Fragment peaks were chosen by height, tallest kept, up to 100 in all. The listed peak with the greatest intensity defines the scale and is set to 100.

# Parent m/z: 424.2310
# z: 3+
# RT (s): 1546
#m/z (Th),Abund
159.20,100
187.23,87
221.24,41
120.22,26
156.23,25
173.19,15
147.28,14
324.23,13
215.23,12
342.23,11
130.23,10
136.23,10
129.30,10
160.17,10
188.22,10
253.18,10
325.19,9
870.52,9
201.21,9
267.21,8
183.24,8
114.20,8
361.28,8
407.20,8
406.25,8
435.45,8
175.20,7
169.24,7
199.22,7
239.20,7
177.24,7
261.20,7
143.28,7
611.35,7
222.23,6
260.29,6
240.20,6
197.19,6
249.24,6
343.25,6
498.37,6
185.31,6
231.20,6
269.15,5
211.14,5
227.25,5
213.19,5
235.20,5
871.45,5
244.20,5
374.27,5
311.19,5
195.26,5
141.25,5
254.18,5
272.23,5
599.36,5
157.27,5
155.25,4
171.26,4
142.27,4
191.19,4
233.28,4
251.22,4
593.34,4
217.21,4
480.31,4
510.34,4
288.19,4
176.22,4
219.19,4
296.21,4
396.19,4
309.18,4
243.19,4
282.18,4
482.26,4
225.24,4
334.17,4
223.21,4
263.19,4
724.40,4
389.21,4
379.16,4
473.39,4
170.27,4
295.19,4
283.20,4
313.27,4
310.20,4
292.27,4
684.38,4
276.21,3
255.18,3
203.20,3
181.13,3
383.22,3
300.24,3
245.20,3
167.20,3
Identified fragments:
* 129.30 = y1-H2O
* 130.23 = y1-NH3
* 147.28 = y1
* 159.20 = imm W
* 187.23 = b2
* 201.21 = b4 2+
* 288.19 = b3
* 361.28 = y3
* 498.37 = y4
* 684.38 = y5
* 870.52 = y7
* 871.45 = y7 13C
Interpretation: SVTLGEWHTIK (near certain)
Mods: none | Elemental formula: C58H91N15O17 | Theoretical neutral mass: 1269.6717 Da | Matched intensity: 32% | Bonds covered: 7 of 10 | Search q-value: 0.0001 | Order not shown by the fragments: S1-V2, G5-E6, T9-I10

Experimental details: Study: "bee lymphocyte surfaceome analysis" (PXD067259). Sample species: Apis mellifera. Digestion of the proteins employed trypsin. Instrument: Orbitrap Exploris 240; fragmentation: HCD. Fragment m/z values are accurate only to about 0.5.